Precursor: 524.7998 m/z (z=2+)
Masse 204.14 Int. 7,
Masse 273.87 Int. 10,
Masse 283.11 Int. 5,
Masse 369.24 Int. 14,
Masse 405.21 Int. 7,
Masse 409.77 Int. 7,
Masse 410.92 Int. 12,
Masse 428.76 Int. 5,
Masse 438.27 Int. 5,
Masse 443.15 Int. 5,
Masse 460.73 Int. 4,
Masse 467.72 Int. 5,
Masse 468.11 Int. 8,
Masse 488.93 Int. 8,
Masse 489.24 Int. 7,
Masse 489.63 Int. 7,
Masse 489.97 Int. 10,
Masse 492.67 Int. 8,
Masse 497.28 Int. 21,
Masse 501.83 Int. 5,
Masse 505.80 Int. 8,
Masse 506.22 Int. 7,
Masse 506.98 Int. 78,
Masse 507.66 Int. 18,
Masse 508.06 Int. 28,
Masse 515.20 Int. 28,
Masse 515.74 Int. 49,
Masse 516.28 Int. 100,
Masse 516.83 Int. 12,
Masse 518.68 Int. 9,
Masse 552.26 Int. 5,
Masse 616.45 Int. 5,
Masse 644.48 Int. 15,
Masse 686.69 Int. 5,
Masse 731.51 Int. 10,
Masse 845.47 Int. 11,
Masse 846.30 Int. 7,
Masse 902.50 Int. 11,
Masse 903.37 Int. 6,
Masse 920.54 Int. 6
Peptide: RIVQFSNGK 0.99
Modifications: none | Chemical formula: C46H77N15O13 | Calculated monoisotopic mass: 1047.5825 Da | Mass error: +2.4 ppm | Matched intensity: 38% | Backbone bonds with an ion: 6 of 8 | Organism: Arabidopsis thaliana | Observed mass: 1047.585 Da | Order taken from the database: R1-V3
Peak annotations: 204.14 y2 | 405.21 y4 | 552.26 y5 | 369.24 b3 | 497.28 b4 | 644.48 b5 | 731.51 b6 | 845.47 b7 | 902.50 b8 | 616.45 a5 | 516.28 p-H2O++ | 846.30 b7 isotope | 903.37 b8 isotope

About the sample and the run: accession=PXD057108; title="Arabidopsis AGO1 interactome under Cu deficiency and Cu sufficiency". The sample under study is from Arabidopsis thaliana. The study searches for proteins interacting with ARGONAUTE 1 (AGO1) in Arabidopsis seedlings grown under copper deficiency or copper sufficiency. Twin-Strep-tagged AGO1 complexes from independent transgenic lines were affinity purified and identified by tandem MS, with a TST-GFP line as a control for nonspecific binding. Sample details: strain: Col-0; material: seedlings; time: 12 days growth; extract: Strep-Tactin affinity purification of TST-AGO1 complexes. Proteolysis was carried out with trypsin. Run on Orbitrap Fusion, fragmented with CID. Fragment tolerance: 0.5 m/z.